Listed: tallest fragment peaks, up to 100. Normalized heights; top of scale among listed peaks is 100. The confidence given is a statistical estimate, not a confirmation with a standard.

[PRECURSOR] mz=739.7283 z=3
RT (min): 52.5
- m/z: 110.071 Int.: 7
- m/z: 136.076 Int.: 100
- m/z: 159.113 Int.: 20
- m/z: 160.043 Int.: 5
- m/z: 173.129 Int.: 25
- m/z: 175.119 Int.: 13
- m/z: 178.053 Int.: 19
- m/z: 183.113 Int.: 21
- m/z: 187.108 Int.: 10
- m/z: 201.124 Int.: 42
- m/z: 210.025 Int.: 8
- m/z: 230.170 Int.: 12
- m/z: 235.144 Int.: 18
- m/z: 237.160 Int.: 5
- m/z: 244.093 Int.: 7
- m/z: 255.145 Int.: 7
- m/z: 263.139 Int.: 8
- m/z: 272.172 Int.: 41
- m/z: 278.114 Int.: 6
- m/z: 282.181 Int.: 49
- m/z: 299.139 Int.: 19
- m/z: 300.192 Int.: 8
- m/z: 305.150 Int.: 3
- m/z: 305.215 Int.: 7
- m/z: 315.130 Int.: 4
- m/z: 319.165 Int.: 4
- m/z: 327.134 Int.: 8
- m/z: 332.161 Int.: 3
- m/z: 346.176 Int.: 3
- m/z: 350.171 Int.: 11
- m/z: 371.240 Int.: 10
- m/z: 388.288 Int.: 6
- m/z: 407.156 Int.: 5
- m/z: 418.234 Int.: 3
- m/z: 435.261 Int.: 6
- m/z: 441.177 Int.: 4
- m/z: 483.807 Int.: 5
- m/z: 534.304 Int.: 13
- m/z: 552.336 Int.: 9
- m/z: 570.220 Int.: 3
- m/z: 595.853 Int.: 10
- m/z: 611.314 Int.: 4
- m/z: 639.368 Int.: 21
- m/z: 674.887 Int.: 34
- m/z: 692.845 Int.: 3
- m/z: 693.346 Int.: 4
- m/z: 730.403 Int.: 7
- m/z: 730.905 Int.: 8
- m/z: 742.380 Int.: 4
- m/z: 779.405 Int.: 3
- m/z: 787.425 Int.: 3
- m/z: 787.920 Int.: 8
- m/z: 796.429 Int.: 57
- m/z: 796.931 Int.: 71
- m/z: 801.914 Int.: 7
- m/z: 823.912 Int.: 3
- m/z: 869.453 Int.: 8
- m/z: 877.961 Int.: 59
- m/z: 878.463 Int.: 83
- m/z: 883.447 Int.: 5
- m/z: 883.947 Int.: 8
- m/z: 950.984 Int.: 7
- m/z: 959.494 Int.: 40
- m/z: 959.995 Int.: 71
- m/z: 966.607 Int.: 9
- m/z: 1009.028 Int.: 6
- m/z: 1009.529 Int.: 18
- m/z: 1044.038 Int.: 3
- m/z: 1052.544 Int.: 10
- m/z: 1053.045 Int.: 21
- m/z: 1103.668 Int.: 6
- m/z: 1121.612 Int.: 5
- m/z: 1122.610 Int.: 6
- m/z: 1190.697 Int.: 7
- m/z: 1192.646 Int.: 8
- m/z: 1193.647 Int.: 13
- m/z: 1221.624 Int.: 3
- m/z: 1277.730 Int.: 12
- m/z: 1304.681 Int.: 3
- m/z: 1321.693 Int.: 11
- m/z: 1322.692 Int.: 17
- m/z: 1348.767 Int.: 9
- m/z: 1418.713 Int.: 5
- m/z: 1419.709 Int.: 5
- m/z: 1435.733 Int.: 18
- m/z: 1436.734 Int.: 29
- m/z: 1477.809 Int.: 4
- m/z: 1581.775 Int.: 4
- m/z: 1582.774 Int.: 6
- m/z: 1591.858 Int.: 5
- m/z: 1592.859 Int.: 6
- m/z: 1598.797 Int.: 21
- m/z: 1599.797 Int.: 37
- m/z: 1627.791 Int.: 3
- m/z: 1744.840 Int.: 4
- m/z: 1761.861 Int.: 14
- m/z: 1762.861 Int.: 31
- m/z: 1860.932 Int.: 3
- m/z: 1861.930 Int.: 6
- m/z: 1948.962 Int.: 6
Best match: ISVYYNEASSHK[TMTpro]YVPR, 99%
Elemental formula: C95[13C]7H154N24[15N]2O29 | Monoisotopic mass: 2216.1551 Da | Intensity explained: 73% | Protein's organism: Mus musculus | Precursor neutral mass: 2216.163 Da | Order taken from the database: none
Peak assignments:
imm(H) 110.071
imm(Y) 136.076
SV-28 internal 159.113
a2 173.129
y1 175.119
b2-18 183.113
SV internal 187.108
b2 201.124
VY-28 internal 235.144
NE internal 244.093
y2-17 255.145
VY internal 263.139
y2 272.172
YN internal 278.114
b3-18 282.181
YY-28 internal 299.139
b3 300.192
tag ion 305.215
NEA internal 315.130
YY internal 327.134
SVY-18 internal 332.161
SVY internal 350.171
y3 371.240
YNE internal 407.156
YYN internal 441.177
y5(2+) 483.807
y4 534.304
y6(2+) 552.336
YYNE internal 570.220
y7(2+) 595.853
y8(2+) 639.368
y9(2+) 674.887
y10-18(2+) 730.403
y10-18(2+)+i 730.905
y11-18(2+) 787.425
y11-17(2+) 787.920
y11(2+) 796.429
y11(2+)+i 796.931
y12-17(2+) 869.453
y12(2+) 877.961
y12(2+)+i 878.463
y13-17(2+) 950.984
y13(2+) 959.494
y13(2+)+i 959.995
y5 966.607
y14(2+) 1009.028
y15-17(2+) 1044.038
y15(2+) 1052.544
y15(2+)+i 1053.045
y6 1103.668
y7 1190.697
y8 1277.730
y9 1348.767
y10 1477.809
y11 1591.858
y11+i 1592.859

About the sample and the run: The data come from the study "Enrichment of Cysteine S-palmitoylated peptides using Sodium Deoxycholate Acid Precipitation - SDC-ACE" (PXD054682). The study's record names Acyrthosiphon pisum and Mus musculus. Carbonate membrane enrichment, NEM blocking of free cysteines, Lys-C/trypsin digestion, TMTpro labelling, SDC acid precipitation, DTT de-palmitoylation and iodoacetamide alkylation, high-pH RP fractionation into 20 fractions; nanoLC C18, Orbitrap Exploris 480, HCD. Conditions of this sample: material: tissue membrane protein fraction (pooled TMT mix of six tissues); tmt channels: kidney, heart, brain, liver, brown adipose tissue, white adipose tissue (2 replicates each), tissue mixture; extract: SDC-ACE enriched de-palmitoylated peptides; method: TMTpro labelling, high pH RP fractionation, Orbitrap Exploris 480, HCD; fraction: high pH fraction 04. Peptides were generated by digestion with trypsin. The data were collected using HCD fragmentation.